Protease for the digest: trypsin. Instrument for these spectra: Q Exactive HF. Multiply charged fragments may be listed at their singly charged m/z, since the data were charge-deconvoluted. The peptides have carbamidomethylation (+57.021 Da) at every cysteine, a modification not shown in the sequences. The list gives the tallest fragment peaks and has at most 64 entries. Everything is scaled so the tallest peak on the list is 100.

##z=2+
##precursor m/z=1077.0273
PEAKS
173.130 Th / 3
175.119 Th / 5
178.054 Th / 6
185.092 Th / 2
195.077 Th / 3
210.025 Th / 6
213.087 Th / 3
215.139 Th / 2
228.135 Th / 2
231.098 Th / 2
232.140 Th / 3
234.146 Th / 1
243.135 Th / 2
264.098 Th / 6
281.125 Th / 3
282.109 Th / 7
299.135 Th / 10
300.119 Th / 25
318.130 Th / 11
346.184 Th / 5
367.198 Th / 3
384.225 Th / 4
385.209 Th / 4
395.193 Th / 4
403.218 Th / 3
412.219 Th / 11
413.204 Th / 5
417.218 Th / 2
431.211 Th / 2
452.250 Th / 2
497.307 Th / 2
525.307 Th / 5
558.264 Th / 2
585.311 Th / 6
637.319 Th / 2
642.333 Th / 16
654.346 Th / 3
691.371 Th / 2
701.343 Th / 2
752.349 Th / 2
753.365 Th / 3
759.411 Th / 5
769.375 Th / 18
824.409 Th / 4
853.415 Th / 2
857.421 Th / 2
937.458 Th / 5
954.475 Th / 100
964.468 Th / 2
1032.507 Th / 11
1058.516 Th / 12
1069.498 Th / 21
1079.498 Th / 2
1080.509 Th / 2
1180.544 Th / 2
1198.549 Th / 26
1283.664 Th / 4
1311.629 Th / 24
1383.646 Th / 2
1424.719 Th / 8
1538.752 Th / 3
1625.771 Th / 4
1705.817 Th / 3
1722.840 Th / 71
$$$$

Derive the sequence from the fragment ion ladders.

Neutral precursor mass: 2152.040 Da, from m/z 1077.0273 at charge 2+.

y ladder (C-terminus first), start = water + proton (19.018):
y1 175.119: +156.101 = R
y2 232.140: +57.021 = G
y3 346.184: +114.044 = N
y4 417.218: +71.034 = A
y6 585.311: +168.093 = a gap that fits A + P (order open)
y7 642.333: +57.022 = G
y9 857.421: +215.088 = a gap that fits N + T, or Q + S (order open)
y10 954.475: +97.054 = P
y11 1069.498: +115.023 = D
y12 1198.549: +129.051 = E
y13 1311.629: +113.080 = L/I
y14 1424.719: +113.090 = L/I
y15 1538.752: +114.033 = N
y16 1625.771: +87.019 = S
y17 1722.840: +97.069 = P
What is left from the last y ion to MH+: 430.21 = an unassigned stretch

b ions: N-terminus first, starting mass one proton (1.007):
b2 231.098: +230.091 = a gap that fits E + T, or M + V (order open)
b3 318.130: +87.032 = S
b4 431.211: +113.081 = L/I
b? 1383.646: +952.435 = an unassigned stretch

Given the precursor mass, the b ion at 1383.646 and the y ion at 857.421 break bonds that are 87.01 apart: S
Given the precursor mass, the b ion at 1383.646 and the y ion at 642.333 break bonds that are 128.08 apart: Q

Sequence with mass gaps: {230.091}SLPSNLLEDPSQG{168.093}ANGR. L is written for L/I.

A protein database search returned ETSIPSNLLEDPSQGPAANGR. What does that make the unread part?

- ET: calculated 230.090, observed 230.091
- PA: calculated 168.090, observed 168.093
The whole peptide comes to 2152.040 Da, against 2152.040 measured.

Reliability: 99%
Matched peaks:
y1 175.119
internal PS 185.092
b2-H2O 213.087
internal LE-CO 215.139
internal NL 228.135
b2 231.098
y2 232.140
internal LE 243.135
internal PSN-H2O 281.125
internal PSN 299.135
b3-H2O 300.119
b3 318.130
y3 346.184
internal SIPS 385.209
a4 403.218
internal IPSN 412.219
b4-H2O 413.204
y4 417.218
b4 431.211
y6 585.311
y7 642.333
internal PSNLLE 654.346
y8-NH3 753.365
b8-H2O 824.409
y17-NH3++ 853.415
y9 857.421
y10-NH3 937.458
y10 954.475
y11 1069.498
y12-H2O 1180.544
y12 1198.549
y13 1311.629
b13 1383.646
y14 1424.719
y15 1538.752
y16 1625.771
y17-NH3 1705.817
y17 1722.840